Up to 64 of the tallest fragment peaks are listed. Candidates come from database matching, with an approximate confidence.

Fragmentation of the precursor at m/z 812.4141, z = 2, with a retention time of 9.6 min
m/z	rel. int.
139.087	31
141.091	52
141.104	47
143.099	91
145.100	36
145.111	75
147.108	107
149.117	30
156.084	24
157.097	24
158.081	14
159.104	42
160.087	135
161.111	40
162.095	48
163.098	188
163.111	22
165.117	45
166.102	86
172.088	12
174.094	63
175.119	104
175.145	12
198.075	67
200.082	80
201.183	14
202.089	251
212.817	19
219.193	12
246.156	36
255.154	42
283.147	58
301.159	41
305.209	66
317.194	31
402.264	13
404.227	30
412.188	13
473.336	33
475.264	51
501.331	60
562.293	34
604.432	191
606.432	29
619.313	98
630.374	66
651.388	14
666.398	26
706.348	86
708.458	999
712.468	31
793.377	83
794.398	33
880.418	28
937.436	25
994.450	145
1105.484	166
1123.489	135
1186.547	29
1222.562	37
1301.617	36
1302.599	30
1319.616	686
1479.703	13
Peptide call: (+304.21)-PVEGGSSSGSASAAR (99%)
Mods: an iTRAQ 8-plex tag on the N-terminus | Chemical formula: C58[13C]7H110N21[15N]O26 | Matched intensity: 26% | Cleavages seen: 14 of 14 | Neutral mass: 1622.814 Da | Order not shown by the fragments: none
Labelled peaks: 175.119 -> y1; 246.156 -> y2; 301.159 -> y7-18(2+); 305.209 -> tag ion; 317.194 -> y3; 402.264 -> b1; 404.227 -> y4; 473.336 -> a2; 475.264 -> y5; 501.331 -> b2; 562.293 -> y6; 619.313 -> y7; 630.374 -> b3; 706.348 -> y8; 793.377 -> y9; 880.418 -> y10; 937.436 -> y11; 994.450 -> y12; 1105.484 -> y13-18; 1123.489 -> y13; 1222.562 -> y14

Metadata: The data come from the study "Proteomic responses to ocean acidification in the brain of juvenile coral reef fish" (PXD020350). Taxon: Acanthochromis polyacanthus. Sample conditions: material: whole brain; time: juvenile, 5 weeks old; extract: protein, tryptic peptides, SCX fractionated; mixed channels: control and elevated CO2 (short-term, long-term, inter-generational) for sensitive and tolerant parental phenotypes. Proteolytic enzyme: trypsin. The spectra were recorded on Q Exactive HF.